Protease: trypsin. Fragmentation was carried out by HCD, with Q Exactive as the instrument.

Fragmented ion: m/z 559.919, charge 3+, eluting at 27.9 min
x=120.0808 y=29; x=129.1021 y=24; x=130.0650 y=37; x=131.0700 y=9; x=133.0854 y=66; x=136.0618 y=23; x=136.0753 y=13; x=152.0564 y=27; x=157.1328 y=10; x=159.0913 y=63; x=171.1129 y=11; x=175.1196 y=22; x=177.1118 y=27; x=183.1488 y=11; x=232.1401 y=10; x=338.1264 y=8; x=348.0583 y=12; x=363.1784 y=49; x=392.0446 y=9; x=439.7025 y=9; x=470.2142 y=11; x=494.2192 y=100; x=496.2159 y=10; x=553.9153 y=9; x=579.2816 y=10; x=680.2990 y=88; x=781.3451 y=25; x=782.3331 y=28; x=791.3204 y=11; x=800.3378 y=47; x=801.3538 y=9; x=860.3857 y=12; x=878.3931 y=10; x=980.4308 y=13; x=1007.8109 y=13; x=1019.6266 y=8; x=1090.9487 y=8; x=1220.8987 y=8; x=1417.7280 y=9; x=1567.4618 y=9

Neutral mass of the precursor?
From (m/z − 1.00728) × 3 we get 1676.735 Da.

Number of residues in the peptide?
Its length is 15 residues.

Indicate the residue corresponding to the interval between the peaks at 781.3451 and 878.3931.
Difference 97.0480, in line with proline (P) (residue mass 97.0528).

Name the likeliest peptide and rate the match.
AGGFHGWSPTWMMGR 99%

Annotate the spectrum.
175.12 y1, 232.14 y2, 363.18 y3, 494.22 y4, 680.30 y5, 781.35 y6, 878.39 y7, 439.70 y7(2+), 470.21 b5, 800.34 b8, 860.39 y7-18, 782.33 b8-18, 980.43 b10-18, 553.92 prec-18(3+), 120.08 Imm-F, 159.09 Imm-W